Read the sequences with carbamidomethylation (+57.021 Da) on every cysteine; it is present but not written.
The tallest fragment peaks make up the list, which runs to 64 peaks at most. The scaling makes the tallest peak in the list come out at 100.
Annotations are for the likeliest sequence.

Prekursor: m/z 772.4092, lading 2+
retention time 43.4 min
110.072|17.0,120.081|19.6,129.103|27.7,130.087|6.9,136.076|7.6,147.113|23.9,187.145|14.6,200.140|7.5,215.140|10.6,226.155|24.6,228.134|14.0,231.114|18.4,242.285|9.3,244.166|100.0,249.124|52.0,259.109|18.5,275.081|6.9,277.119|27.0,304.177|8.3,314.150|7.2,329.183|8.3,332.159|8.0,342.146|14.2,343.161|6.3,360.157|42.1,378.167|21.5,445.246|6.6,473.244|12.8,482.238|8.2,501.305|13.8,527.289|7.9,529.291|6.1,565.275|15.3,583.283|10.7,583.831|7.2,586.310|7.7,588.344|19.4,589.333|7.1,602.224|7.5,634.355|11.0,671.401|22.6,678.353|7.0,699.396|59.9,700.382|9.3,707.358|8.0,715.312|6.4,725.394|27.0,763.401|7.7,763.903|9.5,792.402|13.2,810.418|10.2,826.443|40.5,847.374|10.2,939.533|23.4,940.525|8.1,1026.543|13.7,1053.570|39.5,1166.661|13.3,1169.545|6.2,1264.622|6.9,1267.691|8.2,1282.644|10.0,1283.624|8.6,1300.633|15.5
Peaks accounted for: H immonium = 110.072; F immonium = 120.081; y1-H2O = 129.103; y1-NH3 = 130.087; y1 = 147.113; int TL-CO = 187.145; int LN-CO = 200.140; int TL = 215.140; y2-H2O = 226.155; int LN = 228.134; y2 = 244.166; a2 = 249.124; b2-H2O = 259.109; b2 = 277.119; int TLN = 329.183; b3-H2O = 360.157; b3 = 378.167; b4-H2O = 473.244; y5 = 501.305; y10++ = 527.289; y11++ = 583.831; y12++ = 634.355; y7 = 725.394; prec-H2O++ = 763.401; prec-NH3++ = 763.903; y8 = 826.443; y9 = 939.533; y10 = 1053.570; y11 = 1166.661; y12 = 1267.691; b12-H2O = 1282.644; b12-NH3 = 1283.624
Top candidate: EFTLNLTHSGSLPK
Match probability: 0.99
Modified residues: none | Mass error: -0.2 ppm | Matched intensity: 65% | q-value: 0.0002 | Protein match: Azurin (azu, Q87VL3) | Order not fixed by the main ion series: E1-F2, H8-S9, G10-L12
Probably co-isolated: RFPQGLPTECNLN (2+), giving b2 = 304.177; b4 = 529.291; b5 = 586.310; b6 = 699.396; b9 = 1026.543

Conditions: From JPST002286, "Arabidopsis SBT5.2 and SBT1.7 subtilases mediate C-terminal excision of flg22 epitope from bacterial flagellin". Sample conditions: organism: Arabidopsis thaliana; strain: Columbia; material: submerged culture medium; genotype: wild type; medium: B5 liquid medium with 1% sucrose; extract: Lys-C/trypsin digest. Peptides were produced with trypsin as the protease. Spectra from Q Exactive, fragmentation method HCD.